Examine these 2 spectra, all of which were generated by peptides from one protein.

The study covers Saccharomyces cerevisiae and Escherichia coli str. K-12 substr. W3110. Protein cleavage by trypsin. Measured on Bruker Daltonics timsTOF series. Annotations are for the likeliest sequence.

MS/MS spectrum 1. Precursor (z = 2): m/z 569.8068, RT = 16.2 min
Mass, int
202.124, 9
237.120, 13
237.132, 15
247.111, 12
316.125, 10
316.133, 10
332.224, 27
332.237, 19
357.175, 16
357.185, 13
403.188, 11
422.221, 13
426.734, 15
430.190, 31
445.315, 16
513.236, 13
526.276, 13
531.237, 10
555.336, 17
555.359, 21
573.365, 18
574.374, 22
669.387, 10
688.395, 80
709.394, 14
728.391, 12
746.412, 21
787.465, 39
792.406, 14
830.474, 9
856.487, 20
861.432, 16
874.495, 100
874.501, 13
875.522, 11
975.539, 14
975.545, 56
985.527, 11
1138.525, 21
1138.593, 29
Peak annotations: 332.224 (y3 +KGK) | 445.315 (y4 +L) | 573.365 (y5 +Q) | 688.395 (y6 +D) | 787.465 (y7 +V) | 874.501 (y8 +S) | 975.545 (y9 +T) | 856.487 (y8-H2O) | 247.111 (b2-H2O) | 237.120 (a2) | 357.175 (int(DQL)) | 430.190 (int(SVDQ))
Sequence: YTSVDQLKGK (0.99)

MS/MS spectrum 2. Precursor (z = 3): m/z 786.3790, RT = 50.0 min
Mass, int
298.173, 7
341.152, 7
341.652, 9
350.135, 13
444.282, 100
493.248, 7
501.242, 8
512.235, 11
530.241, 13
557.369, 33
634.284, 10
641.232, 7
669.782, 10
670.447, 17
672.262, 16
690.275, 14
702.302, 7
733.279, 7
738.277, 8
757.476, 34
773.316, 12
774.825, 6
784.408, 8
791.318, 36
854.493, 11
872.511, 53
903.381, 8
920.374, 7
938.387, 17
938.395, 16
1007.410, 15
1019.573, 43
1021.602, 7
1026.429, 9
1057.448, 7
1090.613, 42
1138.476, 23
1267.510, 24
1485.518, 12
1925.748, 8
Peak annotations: 444.282 (y4) | 557.369 (y5 +I) | 670.447 (y6 +L) | 757.476 (y7 +S) | 872.511 (y8 +D) | 1019.573 (y9 +F) | 1090.613 (y10 +A) | 530.241 (b5) | 690.275 (b6 +C(+57.02)) | 791.318 (b7 +T) | 938.395 (b8 +F) | 1267.510 (b11 +SNQ) | 854.493 (y8-H2O) | 512.235 (b5-H2O) | 672.262 (b6-H2O) | 773.316 (b7-H2O) | 920.374 (b8-H2O) | 1007.410 (b9-H2O) | 298.173 (int(IPS)) | 350.135 (int(FDS))
Sequence: EIDATC(+57.02)TFSNQAFDSLIPSLK (0.99)

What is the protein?
Putative ABC transporter arginine-binding protein 2 (artI, P30859, Escherichia coli).

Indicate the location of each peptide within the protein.
EIDATCTFSNQAFDSLIPSLK (57-77), YTSVDQLKGK (118-127).

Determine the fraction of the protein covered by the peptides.
The coverage comes to 31 of 243 residues, or 13%.